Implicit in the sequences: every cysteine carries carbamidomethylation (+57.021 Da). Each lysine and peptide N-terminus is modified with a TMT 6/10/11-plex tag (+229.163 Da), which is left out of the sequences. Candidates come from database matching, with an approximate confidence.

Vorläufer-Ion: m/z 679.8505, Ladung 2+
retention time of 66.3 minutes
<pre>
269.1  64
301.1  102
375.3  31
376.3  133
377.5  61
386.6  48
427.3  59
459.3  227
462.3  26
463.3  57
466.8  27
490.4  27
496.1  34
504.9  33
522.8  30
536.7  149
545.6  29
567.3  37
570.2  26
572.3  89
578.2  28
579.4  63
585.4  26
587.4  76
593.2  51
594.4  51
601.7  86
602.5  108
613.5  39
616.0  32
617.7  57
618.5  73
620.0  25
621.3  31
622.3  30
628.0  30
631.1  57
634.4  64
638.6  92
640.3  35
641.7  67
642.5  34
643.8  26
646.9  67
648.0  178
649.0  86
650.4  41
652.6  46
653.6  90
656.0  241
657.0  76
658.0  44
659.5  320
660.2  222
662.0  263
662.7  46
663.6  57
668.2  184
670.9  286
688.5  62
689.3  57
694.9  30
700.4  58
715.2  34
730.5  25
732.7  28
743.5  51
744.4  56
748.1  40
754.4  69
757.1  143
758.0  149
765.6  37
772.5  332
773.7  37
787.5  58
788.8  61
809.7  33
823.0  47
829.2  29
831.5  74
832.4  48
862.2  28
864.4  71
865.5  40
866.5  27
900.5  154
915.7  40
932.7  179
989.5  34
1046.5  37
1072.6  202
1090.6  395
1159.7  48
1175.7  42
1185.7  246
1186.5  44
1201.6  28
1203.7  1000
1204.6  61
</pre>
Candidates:
#1 NDLSICGTLH (confidence 99%)
Mass error: +0.1 ppm
Matched intensity: 43%
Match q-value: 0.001
From protein: U6 snRNA-associated Sm-like protein LSm2 (LSM2, Q9Y333)
Protein positions: 21-30
Precursor neutral mass: 1357.686 Da
Specificity: one end was not made by the enzyme
Residues whose order the peaks leave open: N1-D2
Labelled peaks: 269.1 y2 | 427.3 y4 | 587.4 y5 | 700.4 y6 | 787.5 y7 | 900.5 y8 | 459.3 b2 | 572.3 b3 | 659.5 b4 | 772.5 b5 | 989.5 b7 | 1090.6 b8 | 1203.7 b9 | 754.4 b5-H2O | 1072.6 b8-H2O | 1185.7 b9-H2O | 1175.7 a9 | 670.9 precursor-H2O 2+ | 773.7 b5 13C | 1204.6 b9 13C

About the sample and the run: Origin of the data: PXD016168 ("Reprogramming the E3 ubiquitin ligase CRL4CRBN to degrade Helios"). Species of origin: Homo sapiens. Experimental condition: run type: fraction series; strain: Jurkat; material: cells; health: T-cell acute lymphoblastic leukemia cell line; time: 4 hours; tmt channels: vehicle (DMSO) x3, ALV1 1 µM, ALV2 1 µM; fraction: 21. The digest was prepared with trypsin. Peptides were fragmented with CID and the spectra were recorded on Orbitrap Fusion Lumos. Low-resolution MS/MS; allow 0.5 m/z on fragment masses.